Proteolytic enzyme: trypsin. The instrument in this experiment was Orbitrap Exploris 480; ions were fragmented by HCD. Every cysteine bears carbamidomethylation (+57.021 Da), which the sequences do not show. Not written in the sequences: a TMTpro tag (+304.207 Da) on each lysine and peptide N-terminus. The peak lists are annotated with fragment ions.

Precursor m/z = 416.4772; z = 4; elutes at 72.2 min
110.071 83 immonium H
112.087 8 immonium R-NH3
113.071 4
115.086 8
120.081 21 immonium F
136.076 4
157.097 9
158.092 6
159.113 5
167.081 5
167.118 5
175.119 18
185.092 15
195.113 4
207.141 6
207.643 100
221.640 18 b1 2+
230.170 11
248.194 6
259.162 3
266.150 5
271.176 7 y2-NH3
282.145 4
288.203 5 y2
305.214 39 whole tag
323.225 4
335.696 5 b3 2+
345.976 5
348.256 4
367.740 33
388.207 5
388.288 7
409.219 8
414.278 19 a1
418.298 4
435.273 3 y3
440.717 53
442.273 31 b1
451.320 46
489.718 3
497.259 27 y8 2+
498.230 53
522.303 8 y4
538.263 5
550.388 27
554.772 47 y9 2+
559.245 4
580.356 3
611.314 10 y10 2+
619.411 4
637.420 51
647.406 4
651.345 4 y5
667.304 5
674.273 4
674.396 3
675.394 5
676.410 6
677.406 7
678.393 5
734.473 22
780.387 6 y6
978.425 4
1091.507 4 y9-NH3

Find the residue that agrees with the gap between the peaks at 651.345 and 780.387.
The residue mass of glutamate (E) is 129.043, which matches the gap of 129.042.

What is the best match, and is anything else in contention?
- HIDGREESFRI [99%]

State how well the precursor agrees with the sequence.
The calculated m/z equals 416.4775; accordingly, the error equals -0.8 ppm.

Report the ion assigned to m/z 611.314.
Peak m/z 611.314 -> y10 2+: the last 10 residues (IDGREESFRI), charge 2+.

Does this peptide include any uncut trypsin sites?
2, C-terminal to R5 and R10.